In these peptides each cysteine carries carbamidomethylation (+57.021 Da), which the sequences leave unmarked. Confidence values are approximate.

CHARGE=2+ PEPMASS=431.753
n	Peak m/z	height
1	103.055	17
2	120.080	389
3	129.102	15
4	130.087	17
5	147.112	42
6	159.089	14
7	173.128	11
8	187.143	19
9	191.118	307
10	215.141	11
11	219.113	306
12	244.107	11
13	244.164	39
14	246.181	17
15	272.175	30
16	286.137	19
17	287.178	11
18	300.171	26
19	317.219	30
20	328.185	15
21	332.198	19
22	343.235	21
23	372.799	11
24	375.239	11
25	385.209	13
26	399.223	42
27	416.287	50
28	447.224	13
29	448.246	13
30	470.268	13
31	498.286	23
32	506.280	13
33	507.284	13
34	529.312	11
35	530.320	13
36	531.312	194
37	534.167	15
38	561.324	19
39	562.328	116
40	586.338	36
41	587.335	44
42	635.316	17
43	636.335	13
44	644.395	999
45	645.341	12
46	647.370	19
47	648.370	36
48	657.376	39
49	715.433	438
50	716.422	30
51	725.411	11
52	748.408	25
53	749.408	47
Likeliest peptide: FALDVAVK
ID confidence: 0.99
PTMs: none
Elemental formula: C41H67N9O11
Theoretical neutral mass: 861.4960 Da
Share of listed intensity explained: 78%
Bonds covered: 7 of 7
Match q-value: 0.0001
Residues whose order the peaks leave open: none
Explained peaks: 120.08 imm. F | 129.10 y1-H2O | 130.09 y1-NH3 | 147.11 y1 | 191.12 a2 | 219.11 b2 | 246.18 y2 | 317.22 y3 | 328.19 int(LDV) | 332.20 b3 | 385.21 int(DVAV) | 399.22 int(ALDV) | 416.29 y4 | 447.22 b4 | 531.31 y5 | 644.40 y6 | 715.43 y7

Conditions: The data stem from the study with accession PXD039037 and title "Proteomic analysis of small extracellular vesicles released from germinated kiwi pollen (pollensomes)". The sample was obtained from Actinidia chinensis. Sample conditions: material: extracellular vesicles from pollen; treatment: germinated pollen; medium: germination medium (10% sucrose, boric acid, calcium nitrate). Proteins were subjected to digestion with trypsin. Which instrument? TripleTOF 6600.